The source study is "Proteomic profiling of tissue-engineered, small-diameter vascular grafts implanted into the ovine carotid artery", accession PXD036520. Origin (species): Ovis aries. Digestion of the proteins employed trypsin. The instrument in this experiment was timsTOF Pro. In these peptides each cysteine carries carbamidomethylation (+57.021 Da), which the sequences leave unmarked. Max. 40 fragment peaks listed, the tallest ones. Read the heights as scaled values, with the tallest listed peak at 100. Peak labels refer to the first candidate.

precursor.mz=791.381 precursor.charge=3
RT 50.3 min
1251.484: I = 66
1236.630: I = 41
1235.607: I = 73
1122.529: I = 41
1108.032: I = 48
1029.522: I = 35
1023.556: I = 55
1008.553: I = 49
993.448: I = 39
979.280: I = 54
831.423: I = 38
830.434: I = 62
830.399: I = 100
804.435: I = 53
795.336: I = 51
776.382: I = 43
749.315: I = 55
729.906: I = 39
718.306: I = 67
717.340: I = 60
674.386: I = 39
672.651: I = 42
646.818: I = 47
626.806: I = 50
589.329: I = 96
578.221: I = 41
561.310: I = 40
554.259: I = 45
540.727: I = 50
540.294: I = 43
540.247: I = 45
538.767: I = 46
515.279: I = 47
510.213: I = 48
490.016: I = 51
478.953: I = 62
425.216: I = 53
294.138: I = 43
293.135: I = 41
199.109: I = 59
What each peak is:
| m/z | ion |
|---|---|
| 425.216 | y3 +YSR |
| 554.259 | y4 +E |
| 830.399 | y6 +LY |
| 1108.032 | y18++ |
| 578.221 | b4 |
Top hit: [Carbamyl]-NYQEAKDVFLGSFLYEYSR (0.35)
Observed mass: 2371.121 Da